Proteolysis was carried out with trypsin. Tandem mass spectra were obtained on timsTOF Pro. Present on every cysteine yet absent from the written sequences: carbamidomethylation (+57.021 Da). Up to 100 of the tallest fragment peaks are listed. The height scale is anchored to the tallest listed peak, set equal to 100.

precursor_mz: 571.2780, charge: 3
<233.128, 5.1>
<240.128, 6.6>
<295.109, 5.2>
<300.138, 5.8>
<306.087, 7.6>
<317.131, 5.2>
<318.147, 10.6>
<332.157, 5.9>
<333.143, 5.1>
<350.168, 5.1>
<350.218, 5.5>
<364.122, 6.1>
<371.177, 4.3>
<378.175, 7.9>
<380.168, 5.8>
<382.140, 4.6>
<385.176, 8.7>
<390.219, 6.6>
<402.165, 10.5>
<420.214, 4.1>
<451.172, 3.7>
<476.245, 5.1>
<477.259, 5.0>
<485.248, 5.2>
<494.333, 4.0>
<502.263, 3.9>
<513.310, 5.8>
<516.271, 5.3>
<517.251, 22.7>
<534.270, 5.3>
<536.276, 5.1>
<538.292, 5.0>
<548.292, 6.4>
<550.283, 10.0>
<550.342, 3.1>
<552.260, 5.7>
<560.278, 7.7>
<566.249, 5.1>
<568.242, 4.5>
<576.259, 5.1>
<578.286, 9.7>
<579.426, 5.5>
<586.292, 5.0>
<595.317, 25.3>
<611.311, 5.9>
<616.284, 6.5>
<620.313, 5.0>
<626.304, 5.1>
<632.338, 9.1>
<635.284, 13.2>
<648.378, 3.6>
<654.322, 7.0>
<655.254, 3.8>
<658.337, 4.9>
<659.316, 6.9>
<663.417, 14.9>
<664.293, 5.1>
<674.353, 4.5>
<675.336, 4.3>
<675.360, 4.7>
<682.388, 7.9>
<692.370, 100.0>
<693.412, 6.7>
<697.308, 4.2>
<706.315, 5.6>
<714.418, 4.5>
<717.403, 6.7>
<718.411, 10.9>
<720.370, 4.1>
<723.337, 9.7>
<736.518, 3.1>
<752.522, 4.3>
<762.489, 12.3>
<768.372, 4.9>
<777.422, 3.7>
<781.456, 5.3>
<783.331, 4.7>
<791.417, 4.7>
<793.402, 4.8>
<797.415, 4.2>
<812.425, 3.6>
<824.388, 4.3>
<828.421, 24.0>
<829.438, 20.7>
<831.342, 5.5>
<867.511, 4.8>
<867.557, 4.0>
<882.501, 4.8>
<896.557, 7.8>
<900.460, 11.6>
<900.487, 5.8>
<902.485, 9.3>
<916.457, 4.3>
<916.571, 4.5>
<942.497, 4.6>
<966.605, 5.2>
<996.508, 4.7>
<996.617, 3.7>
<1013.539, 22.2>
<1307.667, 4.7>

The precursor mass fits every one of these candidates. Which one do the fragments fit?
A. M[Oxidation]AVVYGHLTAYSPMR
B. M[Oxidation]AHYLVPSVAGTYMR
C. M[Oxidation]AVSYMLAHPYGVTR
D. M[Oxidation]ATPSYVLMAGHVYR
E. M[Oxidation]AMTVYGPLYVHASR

M[Oxidation]AVSYMLAHPYGVTR, candidate C.

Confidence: 0.98
Identified fragments:
300.138 → b_3-18
318.147 → b_3
332.157 → int. VSY-18
350.168 → int. VSY
382.140 → int. SYM
568.242 → b_5
578.286 → y_5-17
595.317 → y_5
635.284 → b_6-64
654.322 → y_11^2
674.353 → y_6-18
675.336 → y_6-17
692.370 → y_6
829.438 → y_7
900.460 → y_8
996.508 → y_9-17
1013.539 → y_9
1307.667 → y_11